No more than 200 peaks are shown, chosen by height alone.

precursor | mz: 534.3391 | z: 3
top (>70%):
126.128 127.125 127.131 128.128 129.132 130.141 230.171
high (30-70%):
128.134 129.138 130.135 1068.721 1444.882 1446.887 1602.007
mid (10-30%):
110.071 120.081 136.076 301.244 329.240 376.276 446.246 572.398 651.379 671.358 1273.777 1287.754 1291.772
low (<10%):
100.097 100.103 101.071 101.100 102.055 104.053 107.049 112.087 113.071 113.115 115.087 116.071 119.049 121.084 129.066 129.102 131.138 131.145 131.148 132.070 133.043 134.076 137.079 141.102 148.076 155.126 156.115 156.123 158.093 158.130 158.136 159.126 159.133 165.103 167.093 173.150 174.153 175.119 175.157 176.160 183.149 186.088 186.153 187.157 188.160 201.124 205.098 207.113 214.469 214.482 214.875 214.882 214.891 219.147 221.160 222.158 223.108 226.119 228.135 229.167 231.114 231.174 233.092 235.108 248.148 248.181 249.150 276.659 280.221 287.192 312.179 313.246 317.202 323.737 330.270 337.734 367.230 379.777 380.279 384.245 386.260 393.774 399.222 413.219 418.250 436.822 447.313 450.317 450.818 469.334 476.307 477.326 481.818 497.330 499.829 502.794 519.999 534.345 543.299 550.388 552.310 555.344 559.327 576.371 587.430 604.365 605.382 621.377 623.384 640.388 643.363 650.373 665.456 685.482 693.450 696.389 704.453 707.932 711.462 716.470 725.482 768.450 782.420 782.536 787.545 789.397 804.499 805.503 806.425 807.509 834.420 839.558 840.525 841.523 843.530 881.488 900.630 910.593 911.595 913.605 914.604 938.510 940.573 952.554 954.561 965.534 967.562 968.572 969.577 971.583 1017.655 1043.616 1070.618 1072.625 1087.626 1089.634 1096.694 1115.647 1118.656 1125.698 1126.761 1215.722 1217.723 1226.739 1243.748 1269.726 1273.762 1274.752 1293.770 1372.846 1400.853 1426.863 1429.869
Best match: [TMT6plex]-VFQK[TMT6plex]YTK[TMT6plex]
Probability correct: 95%
Modified residues: a TMT 6/10/11-plex tag on the N-terminus, a TMT 6/10/11-plex tag on K4 and a TMT 6/10/11-plex tag on K7; Formula: C68[13C]12H128N13[15N]3O17; Calculated mass: 1599.9957 Da; Precursor mass error: -0.1 ppm; Share of listed intensity explained: 59%; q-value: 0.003; Protein match: Annexin A1 (ANXA1, P04083); Location: 236-242; Species: Homo sapiens; Measured neutral mass: 1599.995 Da
Matched peaks: 376.276 = y1, 477.326 = y2, 640.388 = y3, 1125.698 = y5, 329.240 = b1, 476.307 = b2, 604.365 = b3, 301.244 = a1, 576.371 = a3, 101.071 = Imm-Q, 120.081 = Imm-F, 136.076 = Imm-Y, 230.171 = cleaved tag, 126.128 = tag reporter, 127.125 = tag reporter, 127.131 = tag reporter, 128.128 = tag reporter, 128.134 = tag reporter, 129.132 = tag reporter, 129.138 = tag reporter, 130.135 = tag reporter, 130.141 = tag reporter, 131.138 = tag reporter, 131.145 = tag reporter, 131.148 = tag reporter, 121.084 = Imm-F+i, 137.079 = Imm-Y+i, 231.174 = cleaved tag+i

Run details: Species: Homo sapiens. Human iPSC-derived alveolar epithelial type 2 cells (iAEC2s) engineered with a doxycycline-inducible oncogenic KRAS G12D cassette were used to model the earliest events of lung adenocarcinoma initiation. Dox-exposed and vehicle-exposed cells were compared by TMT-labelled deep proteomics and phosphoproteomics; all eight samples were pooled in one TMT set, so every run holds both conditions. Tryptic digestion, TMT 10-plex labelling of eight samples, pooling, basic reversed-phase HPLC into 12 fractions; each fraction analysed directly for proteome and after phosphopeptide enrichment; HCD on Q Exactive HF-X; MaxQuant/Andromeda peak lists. Experimental condition: strain: iPSC line with NKX2-1 GFP and SFTPC tdTomato reporters; material: iPSC-derived alveolar epithelial type 2 cells; genotype: doxycycline-inducible KRAS G12D in AAVS1; extract: whole proteome; tmt mix: doxycycline vs vehicle. The peptides result from digestion with trypsin. Data acquired on Q Exactive HF-X. Charge deconvolution was applied to those fragments whose charge was readable.